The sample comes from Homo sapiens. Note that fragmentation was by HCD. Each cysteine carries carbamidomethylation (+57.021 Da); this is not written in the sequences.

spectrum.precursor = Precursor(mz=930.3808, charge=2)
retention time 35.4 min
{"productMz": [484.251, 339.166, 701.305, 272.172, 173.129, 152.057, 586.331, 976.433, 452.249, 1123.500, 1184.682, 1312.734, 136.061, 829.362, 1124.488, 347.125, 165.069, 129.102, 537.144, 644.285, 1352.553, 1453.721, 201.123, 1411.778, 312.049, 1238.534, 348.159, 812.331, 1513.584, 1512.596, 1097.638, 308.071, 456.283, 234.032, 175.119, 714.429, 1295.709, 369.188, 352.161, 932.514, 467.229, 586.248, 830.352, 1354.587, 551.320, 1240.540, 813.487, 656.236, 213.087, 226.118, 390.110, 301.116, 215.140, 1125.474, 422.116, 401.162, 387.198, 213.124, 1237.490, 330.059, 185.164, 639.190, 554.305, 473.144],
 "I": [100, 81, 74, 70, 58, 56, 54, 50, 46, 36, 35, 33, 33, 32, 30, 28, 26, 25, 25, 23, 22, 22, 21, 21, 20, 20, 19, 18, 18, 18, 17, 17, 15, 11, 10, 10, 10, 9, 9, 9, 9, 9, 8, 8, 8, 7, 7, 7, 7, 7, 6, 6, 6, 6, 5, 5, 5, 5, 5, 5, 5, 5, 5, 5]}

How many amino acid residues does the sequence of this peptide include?
It has 15 residues.

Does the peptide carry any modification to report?
Yes. The peptide carries the following: oxidation on M3.

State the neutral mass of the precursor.
1858.747 Da; that is (m/z − 1.00728) times 2.

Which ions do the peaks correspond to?
173.129 a2+, 201.123 b2+, 213.087 internal PD, 272.172 y2+, 308.071 internal M(+15.99)C, 348.159 b3+, 369.188 y3-H2O+, 387.198 y3+, 390.110 internal CND, 422.116 internal M(+15.99)CN, 467.229 y4-NH3+, 484.251 y4+, 537.144 internal M(+15.99)CND, 644.285 y5+, 701.305 y6+, 812.331 y7-NH3+, 829.362 y7+, 976.433 y8+, 1123.500 y9+, 1238.534 y10+, 1352.553 y11+, 1512.596 y12+

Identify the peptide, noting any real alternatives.
TVM(+15.99)CNDFFQGCPDRP (prob. 99%)

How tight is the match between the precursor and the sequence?
Computed m/z 930.3791, giving +1.8 ppm error.

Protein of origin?
Protein S100-A2 (S100A2, P29034), residues 84 to 98.

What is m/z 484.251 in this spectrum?
Peak m/z 484.251 -> y4+: the last 4 residues (PDRP), charge 1+.